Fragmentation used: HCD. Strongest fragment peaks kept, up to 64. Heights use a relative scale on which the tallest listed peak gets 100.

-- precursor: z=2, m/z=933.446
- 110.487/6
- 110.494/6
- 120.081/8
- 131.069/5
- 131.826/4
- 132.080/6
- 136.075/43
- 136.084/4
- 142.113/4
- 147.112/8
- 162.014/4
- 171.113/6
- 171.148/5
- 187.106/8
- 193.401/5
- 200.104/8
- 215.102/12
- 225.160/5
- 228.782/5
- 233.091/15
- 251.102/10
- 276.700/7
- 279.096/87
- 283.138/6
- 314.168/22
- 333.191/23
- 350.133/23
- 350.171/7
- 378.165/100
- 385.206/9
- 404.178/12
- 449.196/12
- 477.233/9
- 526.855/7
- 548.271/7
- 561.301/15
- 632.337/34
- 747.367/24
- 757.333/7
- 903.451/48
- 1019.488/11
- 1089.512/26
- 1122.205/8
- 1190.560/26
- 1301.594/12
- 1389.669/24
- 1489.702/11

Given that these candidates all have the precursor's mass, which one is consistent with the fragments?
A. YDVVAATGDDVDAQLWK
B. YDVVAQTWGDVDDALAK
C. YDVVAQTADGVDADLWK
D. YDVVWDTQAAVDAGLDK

C, peptide YDVVAQTADGVDADLWK.

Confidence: 0.99
Peak annotations: b_3 at 378.165, b_2 at 279.096, y_8 at 903.451, Imm-Y at 136.075, y_5 at 632.337, y_10 at 1089.512, y_11 at 1190.560, y_13 at 1389.669, y_6 at 747.367, y_2 at 333.191, internal DVV at 314.168, y_4 at 561.301, y_12-17 at 1301.594, internal DV at 215.102, a_2 at 251.102, internal DVVA at 385.206, b_4 at 477.233, internal AQ at 200.104, internal DV-28 at 187.106, y_1 at 147.112, b_5 at 548.271, a_3 at 350.171, internal VA at 171.113